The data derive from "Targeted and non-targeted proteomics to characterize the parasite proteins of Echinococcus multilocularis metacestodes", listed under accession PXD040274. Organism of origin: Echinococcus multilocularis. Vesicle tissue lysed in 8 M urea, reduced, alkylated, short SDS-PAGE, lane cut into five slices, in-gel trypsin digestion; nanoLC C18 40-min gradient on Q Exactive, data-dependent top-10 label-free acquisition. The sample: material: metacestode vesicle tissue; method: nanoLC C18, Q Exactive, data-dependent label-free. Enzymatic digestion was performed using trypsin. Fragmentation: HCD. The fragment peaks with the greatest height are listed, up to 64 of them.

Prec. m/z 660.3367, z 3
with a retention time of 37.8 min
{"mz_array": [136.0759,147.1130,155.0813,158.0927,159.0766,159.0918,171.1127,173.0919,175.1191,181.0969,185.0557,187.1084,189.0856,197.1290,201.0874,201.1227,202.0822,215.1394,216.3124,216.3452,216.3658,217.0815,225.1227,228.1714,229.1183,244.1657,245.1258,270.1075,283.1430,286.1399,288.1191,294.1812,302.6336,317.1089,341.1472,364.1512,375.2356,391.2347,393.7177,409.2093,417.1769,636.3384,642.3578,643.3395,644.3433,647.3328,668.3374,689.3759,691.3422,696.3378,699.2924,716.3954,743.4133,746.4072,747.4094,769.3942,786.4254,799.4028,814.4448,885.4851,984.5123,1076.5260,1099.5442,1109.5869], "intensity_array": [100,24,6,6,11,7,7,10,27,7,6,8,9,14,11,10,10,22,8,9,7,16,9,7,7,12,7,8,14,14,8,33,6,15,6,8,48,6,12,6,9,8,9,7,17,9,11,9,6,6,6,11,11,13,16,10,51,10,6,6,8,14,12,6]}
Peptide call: TGYSAEVNFLTKPFYGGK [60%]
Annotated peaks:
147.1130 y1
668.3374 y6
636.3384 y11++
159.0766 b2
187.1084 y2-NH3
647.3328 b12-H2O++
696.3378 b13-NH3++
769.3942 b14-H2O++
270.1075 int(SAE-H2O)
288.1191 int(SAE)
136.0759 immonium Y